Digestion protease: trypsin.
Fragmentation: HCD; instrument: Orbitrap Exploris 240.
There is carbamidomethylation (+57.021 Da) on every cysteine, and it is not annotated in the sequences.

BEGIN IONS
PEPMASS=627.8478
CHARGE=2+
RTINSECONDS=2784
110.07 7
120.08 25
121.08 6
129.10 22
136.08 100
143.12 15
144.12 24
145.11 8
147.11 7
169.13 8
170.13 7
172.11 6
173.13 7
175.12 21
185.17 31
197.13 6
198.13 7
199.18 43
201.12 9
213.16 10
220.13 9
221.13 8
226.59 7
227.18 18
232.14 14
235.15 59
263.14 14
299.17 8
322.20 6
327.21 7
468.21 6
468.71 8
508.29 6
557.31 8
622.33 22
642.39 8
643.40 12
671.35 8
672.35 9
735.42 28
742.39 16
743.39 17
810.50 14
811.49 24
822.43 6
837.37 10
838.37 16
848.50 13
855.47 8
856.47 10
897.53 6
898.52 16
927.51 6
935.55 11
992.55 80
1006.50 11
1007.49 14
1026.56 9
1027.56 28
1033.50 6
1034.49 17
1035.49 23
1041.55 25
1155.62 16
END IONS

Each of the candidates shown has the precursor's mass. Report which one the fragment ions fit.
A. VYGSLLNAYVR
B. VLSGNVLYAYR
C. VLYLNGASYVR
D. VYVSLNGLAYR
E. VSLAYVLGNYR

Candidate A. b and y ions that find a matching peak: 8 for A, 3 for B, 3 for C, 4 for D and 3 for E.

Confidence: almost certain
Assigned peaks:
136.08  immonium Y
175.12  y(1)
235.15  a(2)
263.14  b(2)
299.17  int(LNA)
508.29  y(4)
622.33  y(5)
735.42  y(6)
848.50  y(7)
992.55  y(9)
1155.62  y(10)